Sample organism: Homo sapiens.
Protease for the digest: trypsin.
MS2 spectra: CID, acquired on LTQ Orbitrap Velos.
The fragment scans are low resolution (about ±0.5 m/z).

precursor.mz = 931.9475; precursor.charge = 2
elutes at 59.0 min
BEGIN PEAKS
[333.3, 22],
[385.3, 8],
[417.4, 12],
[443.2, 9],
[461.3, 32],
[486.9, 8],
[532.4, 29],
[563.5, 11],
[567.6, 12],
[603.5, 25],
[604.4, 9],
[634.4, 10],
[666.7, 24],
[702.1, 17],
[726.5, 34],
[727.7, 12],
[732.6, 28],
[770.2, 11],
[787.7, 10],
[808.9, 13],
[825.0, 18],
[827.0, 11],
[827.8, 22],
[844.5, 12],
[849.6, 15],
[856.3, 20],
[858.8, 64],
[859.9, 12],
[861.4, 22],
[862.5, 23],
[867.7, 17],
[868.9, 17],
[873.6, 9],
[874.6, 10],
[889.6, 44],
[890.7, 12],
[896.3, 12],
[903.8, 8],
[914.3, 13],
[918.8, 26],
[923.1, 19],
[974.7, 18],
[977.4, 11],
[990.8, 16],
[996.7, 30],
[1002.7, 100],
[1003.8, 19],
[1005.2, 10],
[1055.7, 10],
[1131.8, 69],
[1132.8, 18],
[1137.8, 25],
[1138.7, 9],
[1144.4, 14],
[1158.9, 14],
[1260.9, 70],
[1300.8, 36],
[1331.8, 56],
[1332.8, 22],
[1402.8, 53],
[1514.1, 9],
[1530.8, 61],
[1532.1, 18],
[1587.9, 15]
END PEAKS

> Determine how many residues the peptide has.
Residue count: 16.

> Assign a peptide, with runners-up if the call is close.
HLVNVYYLEEAAQGQE
Match confidence: 99%

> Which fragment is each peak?
mz,ion
333.3,y3
461.3,y4
532.4,y5
563.5,b5
603.5,y6
604.4,y6 13C
666.7,b11 2+
726.5,b6
727.7,b6 13C
732.6,y7
844.5,y8-NH3
858.8,b15 2+
861.4,y8
889.6,b7
890.7,b7 13C
923.1,precursor-H2O 2+
974.7,y9
1002.7,b8
1003.8,b8 13C
1131.8,b9
1132.8,b9 13C
1137.8,y10
1138.7,y10 13C
1260.9,b10
1300.8,y11
1331.8,b11
1332.8,b11 13C
1402.8,b12
1530.8,b13
1587.9,b14

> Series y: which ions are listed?
y3, y4, y5, y6, y7, y8, y9, y10 and y11.